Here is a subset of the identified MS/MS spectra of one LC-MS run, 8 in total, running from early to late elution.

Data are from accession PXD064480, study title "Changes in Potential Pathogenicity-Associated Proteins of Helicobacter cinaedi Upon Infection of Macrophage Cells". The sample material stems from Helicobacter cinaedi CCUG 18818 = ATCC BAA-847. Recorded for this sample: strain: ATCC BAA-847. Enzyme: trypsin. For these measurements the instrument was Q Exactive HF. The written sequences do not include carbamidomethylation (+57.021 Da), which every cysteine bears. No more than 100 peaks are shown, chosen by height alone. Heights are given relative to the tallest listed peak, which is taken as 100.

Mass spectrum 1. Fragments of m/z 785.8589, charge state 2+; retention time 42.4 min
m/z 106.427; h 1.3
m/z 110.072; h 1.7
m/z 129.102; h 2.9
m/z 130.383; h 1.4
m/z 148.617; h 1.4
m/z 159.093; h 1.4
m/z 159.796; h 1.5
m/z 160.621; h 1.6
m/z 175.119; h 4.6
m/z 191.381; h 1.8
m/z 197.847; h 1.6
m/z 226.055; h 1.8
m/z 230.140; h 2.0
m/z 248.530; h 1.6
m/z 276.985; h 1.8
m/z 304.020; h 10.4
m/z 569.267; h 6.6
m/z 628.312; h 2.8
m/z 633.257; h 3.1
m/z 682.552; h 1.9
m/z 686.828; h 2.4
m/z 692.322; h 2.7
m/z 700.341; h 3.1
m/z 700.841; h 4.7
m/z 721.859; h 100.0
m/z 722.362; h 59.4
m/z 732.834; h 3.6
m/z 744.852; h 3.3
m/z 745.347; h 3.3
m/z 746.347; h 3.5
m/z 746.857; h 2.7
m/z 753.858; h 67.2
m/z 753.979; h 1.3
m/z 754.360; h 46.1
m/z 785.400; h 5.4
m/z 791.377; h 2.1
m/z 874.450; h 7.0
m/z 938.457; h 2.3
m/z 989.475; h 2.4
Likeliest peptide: VM[Oxidation]RDDFVGAAGM[Oxidation]NR (probable)
Mods: oxidation on M2 and oxidation on M12
Residues the ladder does not order: V1-D5, G8-N13
Matched peaks:
precursor-CH4SO++ 753.858
precursor-CH4SO++ isotope 754.360
y9-CH4SO+ 874.450
b5-CH4SO+ 569.267
y1+ 175.119
b5+ 633.257
y7-CH4SO+ 628.312
y7+ 692.322
y10-CH4SO+ 989.475
y9+ 938.457
y8+ 791.377

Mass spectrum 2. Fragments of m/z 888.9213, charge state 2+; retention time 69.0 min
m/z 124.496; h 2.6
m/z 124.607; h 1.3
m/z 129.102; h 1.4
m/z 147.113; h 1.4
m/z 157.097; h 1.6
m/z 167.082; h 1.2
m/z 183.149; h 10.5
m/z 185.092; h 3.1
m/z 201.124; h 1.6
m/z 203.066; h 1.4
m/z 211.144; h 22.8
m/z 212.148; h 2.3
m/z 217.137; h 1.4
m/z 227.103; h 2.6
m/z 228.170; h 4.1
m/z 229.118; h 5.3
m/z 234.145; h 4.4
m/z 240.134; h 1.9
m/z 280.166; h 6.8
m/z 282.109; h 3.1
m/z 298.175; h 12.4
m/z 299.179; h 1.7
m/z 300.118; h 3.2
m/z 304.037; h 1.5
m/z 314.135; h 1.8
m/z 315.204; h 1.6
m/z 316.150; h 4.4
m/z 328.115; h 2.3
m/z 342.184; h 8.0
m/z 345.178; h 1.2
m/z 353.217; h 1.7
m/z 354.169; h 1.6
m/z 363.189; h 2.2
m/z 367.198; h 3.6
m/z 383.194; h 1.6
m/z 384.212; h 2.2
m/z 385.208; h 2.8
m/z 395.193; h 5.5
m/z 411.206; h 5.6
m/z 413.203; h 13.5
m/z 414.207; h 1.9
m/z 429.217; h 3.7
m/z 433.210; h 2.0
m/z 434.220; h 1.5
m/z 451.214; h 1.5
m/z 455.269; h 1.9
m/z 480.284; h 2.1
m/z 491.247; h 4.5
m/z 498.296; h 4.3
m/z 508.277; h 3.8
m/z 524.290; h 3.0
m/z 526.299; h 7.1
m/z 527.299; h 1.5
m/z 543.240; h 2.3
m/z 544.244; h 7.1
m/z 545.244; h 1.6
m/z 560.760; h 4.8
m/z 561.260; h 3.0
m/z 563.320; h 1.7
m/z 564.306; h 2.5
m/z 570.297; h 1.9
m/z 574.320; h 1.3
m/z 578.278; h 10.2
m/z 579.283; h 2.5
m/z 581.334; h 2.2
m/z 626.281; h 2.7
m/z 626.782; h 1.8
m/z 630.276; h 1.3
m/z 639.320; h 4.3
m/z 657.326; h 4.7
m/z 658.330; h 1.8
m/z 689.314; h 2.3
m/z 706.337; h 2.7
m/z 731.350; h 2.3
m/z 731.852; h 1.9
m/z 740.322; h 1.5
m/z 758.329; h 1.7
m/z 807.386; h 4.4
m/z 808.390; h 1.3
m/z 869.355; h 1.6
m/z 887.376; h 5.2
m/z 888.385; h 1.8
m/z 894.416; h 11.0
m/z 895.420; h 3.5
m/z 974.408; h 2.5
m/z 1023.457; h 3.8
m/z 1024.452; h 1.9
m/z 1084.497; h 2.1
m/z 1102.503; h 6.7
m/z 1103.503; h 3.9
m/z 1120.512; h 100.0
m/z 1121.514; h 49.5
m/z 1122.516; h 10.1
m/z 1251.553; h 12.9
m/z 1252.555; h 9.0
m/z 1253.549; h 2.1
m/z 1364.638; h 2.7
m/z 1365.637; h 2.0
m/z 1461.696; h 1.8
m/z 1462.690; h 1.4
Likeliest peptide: IDSPLMPESTQSGAESK (secure)
Mods: none
Residues the ladder does not order: I1-D2
Matched peaks:
y11+ 1120.512
y11+ isotope 1121.514
int. PL 211.144
b4+ 413.203
y12+ 1251.553
int. SPL 298.175
y9+ 894.416
int. PL-CO 183.149
y6+ 578.278
y11+ 2nd isotope 1122.516
y12+ isotope 1252.555
int. PLM 342.184
int. SPL-H2O 280.166
y11-H2O+ 1102.503
b4-H2O+ 395.193
b2+ 229.118
y11++ 560.760
b6+ 657.326
y5+ 491.247
y2+ 234.145
b3+ 316.150
y8+ 807.386
b6-H2O+ 639.320
y11-H2O+ isotope 1103.503
y10+ 1023.457
b5-H2O+ 508.277
int. SPLM 429.217
y9+ isotope 895.420
int. DSP 300.118
int. SP 185.092
int. DSP-H2O 282.109
y11++ isotope 561.260
a4+ 385.208
y12++ 626.281
y7+ 706.337
y13+ 1364.638
int. PE 227.103
y6+ isotope 579.283
y14++ 731.350
int. PESTQ 543.240
y7-NH3+ 689.314
int. PL isotope 212.148
y3+ 363.189
y12+ 2nd isotope 1253.549
y13+ isotope 1365.637
b4+ isotope 414.207
y14++ isotope 731.852
y10+ isotope 1024.452
int. PES 314.135
y12++ isotope 626.782
b6+ isotope 658.330
y14+ 1461.696
int. SPL isotope 299.179
a2+ 201.124
int. SP-CO 157.097
y4+ 434.220
y1-H2O+ 129.102
int. DS 203.066
y14+ isotope 1462.690
y1+ 147.113
int. PESTQS 630.276
y8+ isotope 808.390
int. SP-H2O 167.082
y3-H2O+ 345.178

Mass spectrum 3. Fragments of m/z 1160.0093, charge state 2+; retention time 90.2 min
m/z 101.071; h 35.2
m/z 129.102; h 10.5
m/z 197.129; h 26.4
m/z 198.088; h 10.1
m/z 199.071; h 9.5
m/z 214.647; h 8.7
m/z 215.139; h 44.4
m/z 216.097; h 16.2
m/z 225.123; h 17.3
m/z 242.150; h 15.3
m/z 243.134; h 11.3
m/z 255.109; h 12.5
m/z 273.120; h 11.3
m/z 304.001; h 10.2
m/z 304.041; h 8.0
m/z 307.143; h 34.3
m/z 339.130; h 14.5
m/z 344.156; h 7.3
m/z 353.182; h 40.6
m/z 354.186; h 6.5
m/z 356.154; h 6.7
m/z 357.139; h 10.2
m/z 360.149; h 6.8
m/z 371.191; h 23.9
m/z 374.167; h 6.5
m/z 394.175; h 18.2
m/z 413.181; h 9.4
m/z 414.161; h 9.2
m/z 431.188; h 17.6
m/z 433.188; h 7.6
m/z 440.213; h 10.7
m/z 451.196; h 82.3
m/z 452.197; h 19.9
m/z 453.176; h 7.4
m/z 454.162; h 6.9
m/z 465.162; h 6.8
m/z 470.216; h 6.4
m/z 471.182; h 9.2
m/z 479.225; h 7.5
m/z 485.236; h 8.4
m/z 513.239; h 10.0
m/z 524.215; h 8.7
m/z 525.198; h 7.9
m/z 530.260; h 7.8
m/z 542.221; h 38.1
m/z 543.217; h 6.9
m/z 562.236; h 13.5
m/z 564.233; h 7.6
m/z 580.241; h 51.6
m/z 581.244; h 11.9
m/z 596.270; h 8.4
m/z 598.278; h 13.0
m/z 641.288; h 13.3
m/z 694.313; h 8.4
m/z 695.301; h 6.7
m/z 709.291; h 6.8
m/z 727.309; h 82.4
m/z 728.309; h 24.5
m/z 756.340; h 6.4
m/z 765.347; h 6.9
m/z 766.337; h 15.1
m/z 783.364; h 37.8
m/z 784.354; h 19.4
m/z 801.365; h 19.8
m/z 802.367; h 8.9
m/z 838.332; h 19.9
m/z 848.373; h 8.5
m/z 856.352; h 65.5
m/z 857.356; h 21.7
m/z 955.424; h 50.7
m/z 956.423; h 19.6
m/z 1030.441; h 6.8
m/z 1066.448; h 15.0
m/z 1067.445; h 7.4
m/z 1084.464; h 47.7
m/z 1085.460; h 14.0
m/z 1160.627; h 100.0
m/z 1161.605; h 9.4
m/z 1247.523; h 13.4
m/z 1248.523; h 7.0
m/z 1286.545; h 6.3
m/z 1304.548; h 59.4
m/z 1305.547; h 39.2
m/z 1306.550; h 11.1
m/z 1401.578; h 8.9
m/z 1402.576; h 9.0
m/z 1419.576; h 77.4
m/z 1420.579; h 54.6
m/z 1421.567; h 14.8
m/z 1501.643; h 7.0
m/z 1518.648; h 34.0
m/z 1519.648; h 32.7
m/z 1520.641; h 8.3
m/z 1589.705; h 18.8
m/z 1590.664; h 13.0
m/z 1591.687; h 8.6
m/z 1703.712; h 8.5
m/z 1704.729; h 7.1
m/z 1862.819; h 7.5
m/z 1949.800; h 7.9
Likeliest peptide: EIQSGTNAVDGYEVEFEGSCK (secure)
Mods: only the fixed ones
Residues the ladder does not order: E1-I2, S4-T6, N7-A8, C20-K21
Matched peaks:
y6+ 727.309
y4+ 451.196
y12+ 1419.576
y7+ 856.352
y11+ 1304.548
y12+ isotope 1420.579
y5+ 580.241
y8+ 955.424
y9+ 1084.464
a2+ 215.139
b3-H2O+ 353.182
y11+ isotope 1305.547
b8-H2O+ 783.364
immonium Q 101.071
y2+ 307.143
y13+ 1518.648
y13+ isotope 1519.648
y6+ isotope 728.309
b3+ 371.191
y7+ isotope 857.356
y4+ isotope 452.197
y7-H2O+ 838.332
b8+ 801.365
y8+ isotope 956.423
b8-NH3+ 784.354
y3+ 394.175
b2-H2O+ 225.123
int. QS 216.097
int. IQ 242.150
y9-H2O+ 1066.448
y9+ isotope 1085.460
y5-H2O+ 562.236
y10+ 1247.523
b6-H2O+ 598.278
int. QSG-H2O 255.109
y5+ isotope 581.244
b2+ 243.134
int. QSG 273.120
y11+ 2nd isotope 1306.550
b4-H2O+ 440.213
y1-H2O+ 129.102
int. QS-H2O 198.088
y12-H2O+ isotope 1402.576
y12-H2O+ 1401.578
b8+ isotope 802.367
y15+ 1703.712
y13+ 2nd isotope 1520.641
y4-H2O+ 433.188
y9-H2O+ isotope 1067.445
int. GTNA 344.156
y15+ isotope 1704.729
y10+ isotope 1248.523
int. SGTN 360.149
y19-NH3++ 1030.441
y6-H2O+ 709.291
int. DGYE 465.162
b3-H2O+ isotope 354.186
int. QSGT 374.167
y11-H2O+ 1286.545

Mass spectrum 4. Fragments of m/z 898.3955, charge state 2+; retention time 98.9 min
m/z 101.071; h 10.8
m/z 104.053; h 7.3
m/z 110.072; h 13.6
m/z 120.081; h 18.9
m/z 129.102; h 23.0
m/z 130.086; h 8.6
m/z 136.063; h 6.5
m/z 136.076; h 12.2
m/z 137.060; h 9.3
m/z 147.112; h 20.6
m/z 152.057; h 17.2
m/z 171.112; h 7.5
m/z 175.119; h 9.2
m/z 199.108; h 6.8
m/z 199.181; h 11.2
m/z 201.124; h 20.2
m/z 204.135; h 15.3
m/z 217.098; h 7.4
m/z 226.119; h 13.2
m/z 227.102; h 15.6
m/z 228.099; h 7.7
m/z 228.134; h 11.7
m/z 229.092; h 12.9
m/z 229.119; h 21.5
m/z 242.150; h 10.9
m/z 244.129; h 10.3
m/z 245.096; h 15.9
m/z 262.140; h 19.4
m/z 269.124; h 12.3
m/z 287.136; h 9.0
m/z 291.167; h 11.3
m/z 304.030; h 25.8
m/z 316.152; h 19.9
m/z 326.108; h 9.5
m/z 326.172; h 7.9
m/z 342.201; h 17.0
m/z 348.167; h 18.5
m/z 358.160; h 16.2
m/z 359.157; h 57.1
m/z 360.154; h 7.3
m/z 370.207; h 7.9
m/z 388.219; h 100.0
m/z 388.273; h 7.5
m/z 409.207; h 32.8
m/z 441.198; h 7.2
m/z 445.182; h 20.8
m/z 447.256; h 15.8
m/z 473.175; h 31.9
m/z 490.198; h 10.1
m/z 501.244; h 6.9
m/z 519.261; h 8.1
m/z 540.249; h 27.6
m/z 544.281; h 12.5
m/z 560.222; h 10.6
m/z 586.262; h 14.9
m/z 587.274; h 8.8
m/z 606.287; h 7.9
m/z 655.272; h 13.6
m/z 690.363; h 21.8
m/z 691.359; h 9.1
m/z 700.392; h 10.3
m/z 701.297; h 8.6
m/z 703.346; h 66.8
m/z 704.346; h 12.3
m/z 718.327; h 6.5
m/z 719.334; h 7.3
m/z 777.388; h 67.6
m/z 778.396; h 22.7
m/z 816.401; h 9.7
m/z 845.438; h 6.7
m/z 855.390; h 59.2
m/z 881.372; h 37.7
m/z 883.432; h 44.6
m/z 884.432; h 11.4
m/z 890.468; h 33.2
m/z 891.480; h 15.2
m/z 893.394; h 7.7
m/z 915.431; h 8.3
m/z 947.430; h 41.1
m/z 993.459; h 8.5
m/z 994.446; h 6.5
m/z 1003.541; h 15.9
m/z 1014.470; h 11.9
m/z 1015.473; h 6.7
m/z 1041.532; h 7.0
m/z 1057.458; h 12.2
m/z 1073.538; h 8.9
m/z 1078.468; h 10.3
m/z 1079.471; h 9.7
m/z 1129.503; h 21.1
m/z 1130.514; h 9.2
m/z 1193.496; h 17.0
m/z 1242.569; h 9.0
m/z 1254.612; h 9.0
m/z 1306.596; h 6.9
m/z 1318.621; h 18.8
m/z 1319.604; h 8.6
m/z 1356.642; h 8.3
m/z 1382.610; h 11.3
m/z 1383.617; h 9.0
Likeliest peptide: GGGGFNLDMPM[Oxidation]PSMPSGK (secure)
Mods: oxidation on M11
Residues the ladder does not order: F5-N6, P10-M11
Matched peaks:
y4+ 388.219
y7+ 703.346
y9-CH4SO+ 883.432
y9+ 947.430
b6-NH3+ 473.175
y1-H2O+ 129.102
y11-CH4SO+ 1129.503
y1+ 147.112
immonium F 120.081
y11+ 1193.496
y2+ 204.135
b7-NH3+ 586.262
b4+ 229.092
y7+ isotope 704.346
y10-CH4SO+ 1014.470
y9-CH4SO+ isotope 884.432
y3+ 291.167
int. PM[Oxidation]PSM 560.222
y10+ 1078.468
b6+ 490.198
y10+ isotope 1079.471
y11-CH4SO+ isotope 1130.514
b8-NH3+ 701.297
y1-NH3+ 130.086
y5+ 519.261
y4-H2O+ 370.207
y6+ 606.287
immonium M 104.053
y12+ 1306.596
y5-H2O+ 501.244
y10-CH4SO+ isotope 1015.473
b8+ 718.327

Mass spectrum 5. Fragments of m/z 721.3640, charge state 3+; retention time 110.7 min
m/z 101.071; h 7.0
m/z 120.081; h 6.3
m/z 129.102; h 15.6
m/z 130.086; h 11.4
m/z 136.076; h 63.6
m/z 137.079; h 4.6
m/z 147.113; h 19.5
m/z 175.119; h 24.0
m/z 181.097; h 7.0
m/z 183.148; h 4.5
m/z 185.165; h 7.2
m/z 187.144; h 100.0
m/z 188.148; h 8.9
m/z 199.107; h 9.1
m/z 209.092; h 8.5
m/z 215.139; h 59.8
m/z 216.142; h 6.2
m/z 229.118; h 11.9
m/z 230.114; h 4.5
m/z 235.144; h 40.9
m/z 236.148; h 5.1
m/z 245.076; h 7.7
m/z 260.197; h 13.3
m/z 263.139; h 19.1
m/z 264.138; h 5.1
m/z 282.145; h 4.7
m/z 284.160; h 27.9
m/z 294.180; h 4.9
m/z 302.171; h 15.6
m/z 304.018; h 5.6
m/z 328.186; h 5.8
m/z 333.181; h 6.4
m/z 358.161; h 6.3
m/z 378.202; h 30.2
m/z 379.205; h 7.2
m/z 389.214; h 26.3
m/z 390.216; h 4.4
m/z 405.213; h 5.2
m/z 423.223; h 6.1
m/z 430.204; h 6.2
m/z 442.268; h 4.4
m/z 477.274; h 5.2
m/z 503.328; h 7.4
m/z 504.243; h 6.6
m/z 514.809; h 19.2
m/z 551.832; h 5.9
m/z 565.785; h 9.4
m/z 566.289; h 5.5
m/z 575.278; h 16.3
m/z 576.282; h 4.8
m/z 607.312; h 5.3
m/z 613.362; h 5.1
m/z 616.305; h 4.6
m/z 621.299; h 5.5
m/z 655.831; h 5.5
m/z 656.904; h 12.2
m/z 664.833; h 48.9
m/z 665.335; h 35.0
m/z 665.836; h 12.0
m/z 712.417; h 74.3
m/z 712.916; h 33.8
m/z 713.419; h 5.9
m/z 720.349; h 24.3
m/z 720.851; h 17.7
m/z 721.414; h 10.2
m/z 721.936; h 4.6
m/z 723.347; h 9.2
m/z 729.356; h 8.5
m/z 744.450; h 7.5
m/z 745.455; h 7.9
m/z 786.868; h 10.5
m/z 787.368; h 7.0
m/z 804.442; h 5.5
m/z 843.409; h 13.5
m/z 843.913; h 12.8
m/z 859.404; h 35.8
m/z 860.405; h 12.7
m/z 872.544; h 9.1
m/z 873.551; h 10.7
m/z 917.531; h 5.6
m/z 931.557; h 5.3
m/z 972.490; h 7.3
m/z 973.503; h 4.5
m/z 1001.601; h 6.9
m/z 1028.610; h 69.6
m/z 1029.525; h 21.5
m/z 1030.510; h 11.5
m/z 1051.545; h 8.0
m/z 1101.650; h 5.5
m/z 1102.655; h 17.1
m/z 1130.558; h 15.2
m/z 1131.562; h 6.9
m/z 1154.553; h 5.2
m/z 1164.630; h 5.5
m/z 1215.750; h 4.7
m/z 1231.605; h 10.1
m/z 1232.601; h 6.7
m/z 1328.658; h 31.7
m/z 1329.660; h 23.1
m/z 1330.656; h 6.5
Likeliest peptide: TLYVLDEPTTGLHFADVDR (secure)
Mods: none
Residues the ladder does not order: T1-L2, T10-G11, H13-F14, V17-D18
Matched peaks:
a2+ 187.144
immonium Y 136.076
b2+ 215.139
y12++ 664.833
int. YV-CO 235.144
y7+ 859.404
y12++ isotope 665.335
y12+ 1328.658
b3+ 378.202
y3+ 389.214
y1+ 175.119
y12+ isotope 1329.660
int. YV 263.139
y5+ 575.278
y10+ 1130.558
y15++ 843.409
y15++ isotope 843.913
y7+ isotope 860.405
y12++ 2nd isotope 665.836
int. LD 229.118
y14++ 786.868
y11+ 1231.605
y10++ 565.785
int. PT 199.107
a2+ isotope 188.148
y13++ 729.356
int. DE 245.076
y8+ 972.490
b3+ isotope 379.205
int. PT-H2O 181.097
y14++ isotope 787.368
y10+ isotope 1131.562
y11+ isotope 1232.601
y4+ 504.243
y12+ 2nd isotope 1330.656
immonium F 120.081
int. LDE 358.161
y7++ 430.204
b2+ isotope 216.142
int. VLD 328.186
y10++ isotope 566.289
y12-H2O++ 655.831
b4+ 477.274
int. YV-CO isotope 236.148
y5+ isotope 576.282
y11++ 616.305
immonium Y isotope 137.079
y3+ isotope 390.216

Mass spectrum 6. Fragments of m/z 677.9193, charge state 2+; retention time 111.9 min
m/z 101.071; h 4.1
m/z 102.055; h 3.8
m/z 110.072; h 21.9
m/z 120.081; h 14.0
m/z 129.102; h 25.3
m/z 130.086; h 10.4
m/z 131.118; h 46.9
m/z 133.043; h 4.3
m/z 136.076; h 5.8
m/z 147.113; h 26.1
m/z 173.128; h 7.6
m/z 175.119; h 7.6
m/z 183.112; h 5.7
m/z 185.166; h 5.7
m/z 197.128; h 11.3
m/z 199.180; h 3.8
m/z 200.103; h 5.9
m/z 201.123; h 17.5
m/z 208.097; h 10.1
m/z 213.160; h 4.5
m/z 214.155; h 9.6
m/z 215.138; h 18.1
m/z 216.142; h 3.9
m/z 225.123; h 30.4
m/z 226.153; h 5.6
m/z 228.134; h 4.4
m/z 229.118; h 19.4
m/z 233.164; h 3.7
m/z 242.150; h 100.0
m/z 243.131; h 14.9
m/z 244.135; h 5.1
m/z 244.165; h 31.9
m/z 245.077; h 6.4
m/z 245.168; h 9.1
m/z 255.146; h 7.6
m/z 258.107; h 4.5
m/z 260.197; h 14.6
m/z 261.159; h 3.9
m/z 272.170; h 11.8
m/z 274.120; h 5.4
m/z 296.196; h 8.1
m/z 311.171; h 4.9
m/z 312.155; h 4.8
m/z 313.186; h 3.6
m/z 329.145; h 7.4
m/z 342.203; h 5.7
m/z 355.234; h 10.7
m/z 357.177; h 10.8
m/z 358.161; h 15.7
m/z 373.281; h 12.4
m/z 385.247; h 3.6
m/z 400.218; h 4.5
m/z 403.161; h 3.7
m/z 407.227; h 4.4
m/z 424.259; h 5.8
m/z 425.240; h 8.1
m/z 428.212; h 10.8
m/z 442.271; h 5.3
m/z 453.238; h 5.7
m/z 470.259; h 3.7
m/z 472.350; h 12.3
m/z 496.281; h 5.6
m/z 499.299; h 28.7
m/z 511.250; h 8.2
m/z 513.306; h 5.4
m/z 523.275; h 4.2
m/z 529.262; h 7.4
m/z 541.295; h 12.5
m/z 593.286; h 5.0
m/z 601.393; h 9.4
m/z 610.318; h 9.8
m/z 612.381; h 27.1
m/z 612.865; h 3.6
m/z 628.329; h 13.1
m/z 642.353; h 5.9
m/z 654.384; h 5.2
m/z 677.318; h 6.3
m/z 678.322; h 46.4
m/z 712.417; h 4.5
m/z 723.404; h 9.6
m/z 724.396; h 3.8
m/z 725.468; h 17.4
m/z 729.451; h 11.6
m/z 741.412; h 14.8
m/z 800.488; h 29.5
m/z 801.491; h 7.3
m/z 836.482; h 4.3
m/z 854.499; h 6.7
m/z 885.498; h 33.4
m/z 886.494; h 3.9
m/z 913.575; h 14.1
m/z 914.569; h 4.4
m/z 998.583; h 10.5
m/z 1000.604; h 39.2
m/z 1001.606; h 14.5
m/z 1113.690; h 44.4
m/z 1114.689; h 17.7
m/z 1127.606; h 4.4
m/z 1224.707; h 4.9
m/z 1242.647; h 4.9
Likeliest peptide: LQLSLAQEVILK (secure)
Mods: none
Residues the ladder does not order: L1-Q2
Matched peaks:
b2+ 242.150
y10+ 1113.690
y9+ 1000.604
b2-NH3+ 225.123
y7+ 800.488
y1+ 147.113
y1-H2O+ 129.102
y10+ isotope 1114.689
y2+ 260.197
y9+ isotope 1001.606
y8+ 913.575
y3+ 373.281
y4+ 472.350
y6+ 729.451
int. AQEV 428.212
int. QEV 357.177
b3+ 355.234
y1-NH3+ 130.086
a2+ 214.155
y5+ 601.393
b4-NH3+ 425.240
int. AQE 329.145
y7+ isotope 801.491
b4-H2O+ 424.259
int. EVI 342.203
int. SLAQ 400.218
immonium Q 101.071
immonium E 102.055
int. QEVI 470.259
int. LAQ 313.186
y11-NH3++ 612.865
int. LSLA 385.247
Looks chimeric with: LDELCLIGGIPR [z=2] - y1+ 175.119, b2+ 229.118, y2+ 272.170, b3+ 358.161, y5+ 499.299, y6+ 612.381, y7+ 725.468, y8+ 885.498, y9+ 998.583, y11+ 1242.647

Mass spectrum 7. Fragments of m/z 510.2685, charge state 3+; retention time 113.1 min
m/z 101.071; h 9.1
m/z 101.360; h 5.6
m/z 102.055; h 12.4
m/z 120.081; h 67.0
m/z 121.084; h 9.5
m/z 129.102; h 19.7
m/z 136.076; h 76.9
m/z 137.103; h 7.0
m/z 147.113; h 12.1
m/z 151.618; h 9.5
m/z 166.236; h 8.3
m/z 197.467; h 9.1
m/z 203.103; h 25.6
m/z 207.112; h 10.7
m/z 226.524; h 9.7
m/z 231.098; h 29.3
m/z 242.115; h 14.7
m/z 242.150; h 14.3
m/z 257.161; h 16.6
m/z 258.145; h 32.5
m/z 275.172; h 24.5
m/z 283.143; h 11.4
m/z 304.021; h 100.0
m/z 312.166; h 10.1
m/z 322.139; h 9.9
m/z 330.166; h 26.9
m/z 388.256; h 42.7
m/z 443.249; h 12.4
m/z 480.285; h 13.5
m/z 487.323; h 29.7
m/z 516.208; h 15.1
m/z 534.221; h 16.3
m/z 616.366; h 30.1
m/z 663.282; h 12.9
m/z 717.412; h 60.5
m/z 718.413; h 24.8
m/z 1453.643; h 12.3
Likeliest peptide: YGTTEFLTEVLQK (secure)
Mods: none
Residues the ladder does not order: Y1-T3, T4-L7
Matched peaks:
immonium Y 136.076
immonium F 120.081
y6+ 717.412
y3+ 388.256
y2-NH3+ 258.145
y5+ 616.366
y4+ 487.323
int. TE 231.098
int. TEV 330.166
int. TT 203.103
y6+ isotope 718.413
y2+ 275.172
y1-H2O+ 129.102
y2-H2O+ 257.161
b5-H2O+ 534.221
int. LQ 242.150
y8-H2O++ 480.285
immonium E 102.055
int. LTEV 443.249
y1+ 147.113
b3+ 322.139
immonium F isotope 121.084
immonium Q 101.071

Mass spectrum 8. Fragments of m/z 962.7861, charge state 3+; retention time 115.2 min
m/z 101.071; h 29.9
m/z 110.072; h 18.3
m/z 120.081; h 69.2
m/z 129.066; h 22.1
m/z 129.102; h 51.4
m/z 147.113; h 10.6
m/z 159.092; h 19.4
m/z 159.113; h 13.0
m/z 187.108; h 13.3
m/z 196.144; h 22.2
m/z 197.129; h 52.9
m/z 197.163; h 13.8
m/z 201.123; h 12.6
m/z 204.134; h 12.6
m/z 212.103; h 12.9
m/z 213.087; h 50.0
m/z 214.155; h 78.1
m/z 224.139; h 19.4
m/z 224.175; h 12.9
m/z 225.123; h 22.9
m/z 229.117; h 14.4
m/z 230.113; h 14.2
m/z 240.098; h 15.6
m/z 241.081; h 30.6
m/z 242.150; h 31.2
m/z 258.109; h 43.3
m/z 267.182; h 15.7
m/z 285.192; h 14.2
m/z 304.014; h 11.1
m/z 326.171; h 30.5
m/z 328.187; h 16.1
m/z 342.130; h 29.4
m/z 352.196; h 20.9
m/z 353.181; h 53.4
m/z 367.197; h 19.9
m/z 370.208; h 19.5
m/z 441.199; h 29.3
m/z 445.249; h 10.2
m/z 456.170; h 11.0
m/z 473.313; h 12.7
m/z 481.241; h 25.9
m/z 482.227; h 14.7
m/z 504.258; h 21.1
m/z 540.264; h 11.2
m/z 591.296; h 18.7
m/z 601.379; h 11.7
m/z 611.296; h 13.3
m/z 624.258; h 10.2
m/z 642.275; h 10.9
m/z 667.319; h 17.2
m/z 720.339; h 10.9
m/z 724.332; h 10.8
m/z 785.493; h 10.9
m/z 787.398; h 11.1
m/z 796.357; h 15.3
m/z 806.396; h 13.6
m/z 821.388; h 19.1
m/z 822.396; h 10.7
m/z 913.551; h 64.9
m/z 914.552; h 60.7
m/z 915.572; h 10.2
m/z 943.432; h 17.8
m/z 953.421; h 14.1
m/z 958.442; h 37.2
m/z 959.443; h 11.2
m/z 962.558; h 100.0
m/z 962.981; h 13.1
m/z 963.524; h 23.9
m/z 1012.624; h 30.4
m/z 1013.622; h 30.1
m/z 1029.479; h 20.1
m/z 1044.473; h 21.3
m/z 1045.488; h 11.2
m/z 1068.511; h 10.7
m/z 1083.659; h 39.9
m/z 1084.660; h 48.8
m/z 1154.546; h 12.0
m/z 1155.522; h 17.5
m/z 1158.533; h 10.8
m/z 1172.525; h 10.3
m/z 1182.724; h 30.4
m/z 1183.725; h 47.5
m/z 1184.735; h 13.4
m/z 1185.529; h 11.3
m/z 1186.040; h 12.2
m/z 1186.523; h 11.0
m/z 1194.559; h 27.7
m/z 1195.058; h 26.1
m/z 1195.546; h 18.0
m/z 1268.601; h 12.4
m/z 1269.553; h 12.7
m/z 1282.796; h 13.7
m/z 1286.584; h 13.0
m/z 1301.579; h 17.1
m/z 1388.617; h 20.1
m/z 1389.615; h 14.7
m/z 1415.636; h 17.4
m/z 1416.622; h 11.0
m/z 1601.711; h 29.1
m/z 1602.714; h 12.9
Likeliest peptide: QIQEPDLFSNLWEQEAHTEKEDSL (secure)
Mods: none
Residues the ladder does not order: Q1-I2, P5-L11, K20-L24
Matched peaks:
a2+ 214.155
immonium F 120.081
b3-NH3+ 353.181
y8+ 958.442
b2+ 242.150
int. PDL 326.171
a1+ 101.071
int. EPD 342.130
y13+ 1601.711
y20++ 1194.559
y20++ isotope 1195.058
b4-H2O+ 481.241
b2-NH3+ 225.123
b3-H2O+ 352.196
y9+ 1029.479
b3+ 370.208
immonium W 159.092
b2-H2O+ 224.139
y7+ 821.388
y5+ 591.296
immonium H 110.072
b10-NH3+ 1155.522
y12+ 1415.636
b4-NH3+ 482.227
b7-H2O+ 806.396
y11+ 1286.584
y13+ isotope 1602.714
y11-NH3+ 1269.553
y2-H2O+ 201.123
b11-NH3+ 1268.601
y20-H2O++ isotope 1186.040
b10-H2O+ 1154.546
y20-H2O++ 1185.529
y8+ isotope 959.443
y6+ 720.339
y10+ 1158.533
y7+ isotope 822.396